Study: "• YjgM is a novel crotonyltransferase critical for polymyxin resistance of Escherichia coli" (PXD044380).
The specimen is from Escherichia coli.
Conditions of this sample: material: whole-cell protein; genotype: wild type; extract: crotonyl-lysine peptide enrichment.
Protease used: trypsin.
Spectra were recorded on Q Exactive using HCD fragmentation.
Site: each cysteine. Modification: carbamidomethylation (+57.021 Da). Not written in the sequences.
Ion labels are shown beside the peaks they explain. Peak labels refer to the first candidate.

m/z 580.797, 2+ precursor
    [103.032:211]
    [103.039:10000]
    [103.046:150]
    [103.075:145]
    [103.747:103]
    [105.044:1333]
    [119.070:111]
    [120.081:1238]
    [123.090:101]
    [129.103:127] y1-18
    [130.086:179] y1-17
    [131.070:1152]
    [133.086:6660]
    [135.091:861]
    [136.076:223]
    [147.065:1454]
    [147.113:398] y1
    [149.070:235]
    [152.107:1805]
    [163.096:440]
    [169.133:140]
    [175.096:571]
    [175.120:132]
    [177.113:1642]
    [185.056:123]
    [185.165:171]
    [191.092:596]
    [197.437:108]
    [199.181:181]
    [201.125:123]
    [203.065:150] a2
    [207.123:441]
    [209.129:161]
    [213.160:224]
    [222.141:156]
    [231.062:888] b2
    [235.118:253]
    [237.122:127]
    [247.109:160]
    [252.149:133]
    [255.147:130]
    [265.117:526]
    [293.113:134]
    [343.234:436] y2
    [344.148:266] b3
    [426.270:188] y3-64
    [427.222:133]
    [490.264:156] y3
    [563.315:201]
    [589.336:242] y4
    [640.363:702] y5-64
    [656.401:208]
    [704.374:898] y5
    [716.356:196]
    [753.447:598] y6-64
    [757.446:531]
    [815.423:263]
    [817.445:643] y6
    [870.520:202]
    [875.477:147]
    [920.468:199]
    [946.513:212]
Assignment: DDIIDVM(+15.99)K(+68.03)K (confidence 0.90)
Calculated mass: 1159.5795 Da; Explained intensity: 14%; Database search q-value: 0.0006; From protein: DNA-directed RNA polymerase subunit beta (rpoB, P0A8V4); Location: 423-431; Precursor neutral mass: 1159.579 Da; Order not shown by the fragments: none